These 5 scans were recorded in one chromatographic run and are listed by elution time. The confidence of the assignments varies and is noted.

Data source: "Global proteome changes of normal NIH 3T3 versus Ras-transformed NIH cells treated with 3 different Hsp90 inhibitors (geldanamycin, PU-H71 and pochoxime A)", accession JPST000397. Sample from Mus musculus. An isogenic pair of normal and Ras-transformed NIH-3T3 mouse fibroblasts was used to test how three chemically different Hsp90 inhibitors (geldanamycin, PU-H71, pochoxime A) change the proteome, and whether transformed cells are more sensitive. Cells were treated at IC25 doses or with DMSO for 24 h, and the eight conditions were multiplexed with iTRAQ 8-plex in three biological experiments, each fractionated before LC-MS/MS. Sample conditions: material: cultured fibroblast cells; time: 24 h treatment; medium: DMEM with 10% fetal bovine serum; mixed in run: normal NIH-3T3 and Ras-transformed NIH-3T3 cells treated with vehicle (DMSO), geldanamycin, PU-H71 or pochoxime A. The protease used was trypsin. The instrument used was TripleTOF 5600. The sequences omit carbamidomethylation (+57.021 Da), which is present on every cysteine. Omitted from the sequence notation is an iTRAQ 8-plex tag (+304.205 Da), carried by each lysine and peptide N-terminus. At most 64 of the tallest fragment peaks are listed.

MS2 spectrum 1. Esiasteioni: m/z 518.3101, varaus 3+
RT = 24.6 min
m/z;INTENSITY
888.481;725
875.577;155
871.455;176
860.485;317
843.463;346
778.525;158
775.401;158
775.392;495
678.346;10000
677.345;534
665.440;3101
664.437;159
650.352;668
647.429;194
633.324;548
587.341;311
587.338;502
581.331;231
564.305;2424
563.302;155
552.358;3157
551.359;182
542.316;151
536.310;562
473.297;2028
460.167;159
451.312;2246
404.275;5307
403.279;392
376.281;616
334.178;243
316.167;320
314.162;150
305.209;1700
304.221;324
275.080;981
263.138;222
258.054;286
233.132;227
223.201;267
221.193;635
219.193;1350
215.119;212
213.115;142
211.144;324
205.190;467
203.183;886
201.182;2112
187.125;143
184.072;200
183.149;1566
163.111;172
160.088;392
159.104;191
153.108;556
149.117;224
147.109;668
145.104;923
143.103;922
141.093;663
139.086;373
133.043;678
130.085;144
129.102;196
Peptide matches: {"VCNPIITK": "high"}
Modified residues: only the fixed ones
Molecular formula: C55[13C]14H121N17[15N]2O18S
Theoretical neutral mass: 1551.9268 Da
Precursor neutral mass: 1551.908 Da
Interpreted peaks: 133.043 -> immonium C(cam), 211.144 -> internal PI, 275.080 -> internal CN, 305.209 -> whole tag, 376.281 -> a1, 404.275 -> b1, 451.312 -> y1, 536.310 -> a2, 552.358 -> y2, 564.305 -> b2, 647.429 -> y3-18, 650.352 -> a3, 665.440 -> y3, 678.346 -> b3, 775.401 -> b4, 778.525 -> y4, 860.485 -> a5, 871.455 -> b5-17, 875.577 -> y5, 888.481 -> b5

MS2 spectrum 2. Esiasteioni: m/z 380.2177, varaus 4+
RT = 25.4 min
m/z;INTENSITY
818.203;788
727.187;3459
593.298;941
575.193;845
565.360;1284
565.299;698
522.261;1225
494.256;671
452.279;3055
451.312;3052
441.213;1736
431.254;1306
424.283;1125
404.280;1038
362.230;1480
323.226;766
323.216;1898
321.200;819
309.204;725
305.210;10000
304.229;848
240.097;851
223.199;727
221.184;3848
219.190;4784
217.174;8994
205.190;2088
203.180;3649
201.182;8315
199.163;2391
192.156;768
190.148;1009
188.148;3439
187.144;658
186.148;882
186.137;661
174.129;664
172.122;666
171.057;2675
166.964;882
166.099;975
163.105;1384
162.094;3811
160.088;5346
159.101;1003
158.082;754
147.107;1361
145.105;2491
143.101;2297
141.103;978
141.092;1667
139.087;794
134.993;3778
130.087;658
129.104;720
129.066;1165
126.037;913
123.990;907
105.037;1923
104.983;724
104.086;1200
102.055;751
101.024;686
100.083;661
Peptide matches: {"GCAVVEFK": "very low"}
Precursor neutral mass: 1516.842 Da
Interpreted peaks: 102.055 -> immonium E, 305.210 -> whole tag, 362.230 -> b1, 451.312 -> y1, 522.261 -> b2, 565.299 -> a3, 593.298 -> b3

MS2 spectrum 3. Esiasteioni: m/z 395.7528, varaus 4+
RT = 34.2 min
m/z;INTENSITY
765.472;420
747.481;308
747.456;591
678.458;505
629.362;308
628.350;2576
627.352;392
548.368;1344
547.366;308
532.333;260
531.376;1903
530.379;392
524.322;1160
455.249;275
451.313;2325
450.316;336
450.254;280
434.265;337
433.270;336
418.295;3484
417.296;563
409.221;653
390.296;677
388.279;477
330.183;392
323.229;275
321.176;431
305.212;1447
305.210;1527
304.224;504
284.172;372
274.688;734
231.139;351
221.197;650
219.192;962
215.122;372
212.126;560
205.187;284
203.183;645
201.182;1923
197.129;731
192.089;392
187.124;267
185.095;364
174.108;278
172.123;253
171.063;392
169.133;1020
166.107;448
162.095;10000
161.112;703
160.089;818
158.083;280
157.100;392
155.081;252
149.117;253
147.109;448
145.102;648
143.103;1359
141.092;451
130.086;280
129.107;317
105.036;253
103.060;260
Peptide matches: {"IIFSPVAPK": "high"}
Modified residues: only the fixed ones
Molecular formula: C62[13C]14H126N16[15N]2O17
Theoretical neutral mass: 1578.9959 Da
Precursor neutral mass: 1578.982 Da
Interpreted peaks: 274.688 -> y2^2, 305.210 -> whole tag, 390.296 -> a1, 418.295 -> b1, 451.313 -> y1, 531.376 -> b2, 548.368 -> y2, 678.458 -> b3, 747.481 -> b4-18, 765.472 -> b4

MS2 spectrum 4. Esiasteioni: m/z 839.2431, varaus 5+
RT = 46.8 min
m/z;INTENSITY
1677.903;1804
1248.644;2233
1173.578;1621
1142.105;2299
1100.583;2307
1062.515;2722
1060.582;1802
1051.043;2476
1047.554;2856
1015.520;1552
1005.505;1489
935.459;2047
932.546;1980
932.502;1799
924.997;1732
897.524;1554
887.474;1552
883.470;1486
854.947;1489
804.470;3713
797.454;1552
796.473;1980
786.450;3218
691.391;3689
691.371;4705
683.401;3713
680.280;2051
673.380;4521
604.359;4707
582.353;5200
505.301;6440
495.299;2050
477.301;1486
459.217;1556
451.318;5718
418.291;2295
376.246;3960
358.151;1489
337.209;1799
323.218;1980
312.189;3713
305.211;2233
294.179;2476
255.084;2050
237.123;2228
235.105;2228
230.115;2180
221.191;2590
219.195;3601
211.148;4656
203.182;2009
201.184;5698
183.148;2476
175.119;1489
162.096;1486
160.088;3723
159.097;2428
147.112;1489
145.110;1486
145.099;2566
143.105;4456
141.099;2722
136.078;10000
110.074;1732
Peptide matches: {"AEVSIQNNKDGTYAVTYVPLTAGMYTLTMK": "fairly high"}
Modified residues: only the fixed ones
Molecular formula: C166[13C]21H303N44[15N]3O56S2
Theoretical neutral mass: 4191.2364 Da
Precursor neutral mass: 4191.179 Da
Interpreted peaks: 136.078 -> immonium Y, 294.179 -> internal PLT-18, 305.211 -> whole tag, 312.189 -> internal PLT, 376.246 -> b1, 451.318 -> y1, 477.301 -> a2, 505.301 -> b2, 582.353 -> y2, 604.359 -> b3, 673.380 -> b4-18, 683.401 -> y3, 691.391 -> b4, 786.450 -> b5-18, 796.473 -> y4, 804.470 -> b5, 897.524 -> y5, 924.997 -> b12-17^2, 932.546 -> b6, 1060.582 -> y6, 1142.105 -> b16-17^2, 1248.644 -> y8

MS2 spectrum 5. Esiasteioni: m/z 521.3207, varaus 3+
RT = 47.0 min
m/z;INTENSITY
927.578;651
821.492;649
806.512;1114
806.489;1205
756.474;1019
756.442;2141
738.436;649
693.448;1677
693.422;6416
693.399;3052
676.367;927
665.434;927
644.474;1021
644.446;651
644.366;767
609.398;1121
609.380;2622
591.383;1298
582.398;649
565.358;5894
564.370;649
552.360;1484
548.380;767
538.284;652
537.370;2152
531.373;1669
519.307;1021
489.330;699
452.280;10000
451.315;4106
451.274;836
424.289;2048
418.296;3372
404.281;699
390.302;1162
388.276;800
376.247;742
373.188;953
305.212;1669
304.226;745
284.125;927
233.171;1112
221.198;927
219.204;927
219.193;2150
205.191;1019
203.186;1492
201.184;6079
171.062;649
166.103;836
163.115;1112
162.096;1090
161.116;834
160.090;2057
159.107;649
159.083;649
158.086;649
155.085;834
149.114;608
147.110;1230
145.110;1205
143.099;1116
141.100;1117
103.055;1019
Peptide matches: {"FLQLFGTK": "fairly high"}
Modified residues: only the fixed ones
Molecular formula: C61[13C]14H120N16[15N]2O17
Theoretical neutral mass: 1560.9489 Da
Precursor neutral mass: 1560.940 Da
Interpreted peaks: 305.212 -> whole tag, 424.289 -> a1, 451.315 -> y1, 452.280 -> b1, 537.370 -> a2, 552.360 -> y2, 565.358 -> b2, 591.383 -> y3-18, 609.380 -> y3, 665.434 -> a3, 693.422 -> b3, 738.436 -> y4-18, 756.442 -> y4, 806.512 -> b4